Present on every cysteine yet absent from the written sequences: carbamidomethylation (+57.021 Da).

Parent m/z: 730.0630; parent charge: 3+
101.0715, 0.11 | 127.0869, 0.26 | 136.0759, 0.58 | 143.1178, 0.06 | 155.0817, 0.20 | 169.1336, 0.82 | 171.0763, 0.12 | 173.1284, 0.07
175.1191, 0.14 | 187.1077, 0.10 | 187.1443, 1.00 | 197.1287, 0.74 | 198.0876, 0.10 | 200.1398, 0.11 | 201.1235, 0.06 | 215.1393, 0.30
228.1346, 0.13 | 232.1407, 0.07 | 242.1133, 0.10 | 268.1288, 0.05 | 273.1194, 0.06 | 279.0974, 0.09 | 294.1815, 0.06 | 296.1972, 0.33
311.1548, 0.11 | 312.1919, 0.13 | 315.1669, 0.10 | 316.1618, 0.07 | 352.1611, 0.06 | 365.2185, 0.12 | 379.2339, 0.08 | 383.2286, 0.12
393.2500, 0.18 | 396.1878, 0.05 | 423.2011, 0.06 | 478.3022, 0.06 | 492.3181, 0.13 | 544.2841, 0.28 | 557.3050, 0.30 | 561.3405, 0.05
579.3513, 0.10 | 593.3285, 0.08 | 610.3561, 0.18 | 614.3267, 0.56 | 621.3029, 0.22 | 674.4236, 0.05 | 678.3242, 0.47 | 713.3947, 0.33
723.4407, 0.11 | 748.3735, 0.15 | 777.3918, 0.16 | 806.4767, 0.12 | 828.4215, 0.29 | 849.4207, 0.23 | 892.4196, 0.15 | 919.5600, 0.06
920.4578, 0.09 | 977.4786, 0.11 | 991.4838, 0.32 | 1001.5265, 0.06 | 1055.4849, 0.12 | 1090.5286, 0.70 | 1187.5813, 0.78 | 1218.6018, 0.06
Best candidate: TLPVPVVSLNIYDVGPTTM(+15.99)R (0.90)
Modified residues: oxidation on M19
Calculated monoisotopic mass: 2187.1609 Da
Mass error: +2.8 ppm
Explained intensity: 55%
Bond coverage: 9 of 19
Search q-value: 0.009
Protein match: Collagen alpha-1(XII) chain (COL12A1, A0A3Q2HPX3)
Organism: Equus caballus
Precursor neutral mass: 2187.167 Da
Residues the ladder does not order: T1-L2, V4-I11, P16-T17, T18-M19
Assigned peaks:
175.1191	y1
423.2011	y3
621.3029	y5
311.1548	y5 2+
678.3242	y6
777.3918	y7
892.4196	y8
1055.4849	y9
215.1393	b2
312.1919	b3
557.3050	y5-CH4SO
614.3267	y6-CH4SO
713.3947	y7-CH4SO
828.4215	y8-CH4SO
991.4838	y9-CH4SO
197.1287	b2-H2O
294.1815	b3-H2O
393.2500	b4-H2O
187.1443	a2
296.1972	int(VPV)
315.1669	int(SLN)
383.2286	int(PVVS)
492.3181	int(PVPVV)
579.3513	int(PVPVVS)
610.3561	int(PVVSLN)
136.0759	immonium Y

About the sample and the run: The sample was sourced from Equus caballus. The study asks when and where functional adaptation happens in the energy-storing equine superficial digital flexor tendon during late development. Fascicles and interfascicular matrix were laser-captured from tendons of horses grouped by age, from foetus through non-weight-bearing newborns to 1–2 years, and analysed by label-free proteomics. Sample details: material: superficial digital flexor tendon fascicles; time: 0-1 month. For digestion, trypsin was used. The instrument in this experiment was Q Exactive.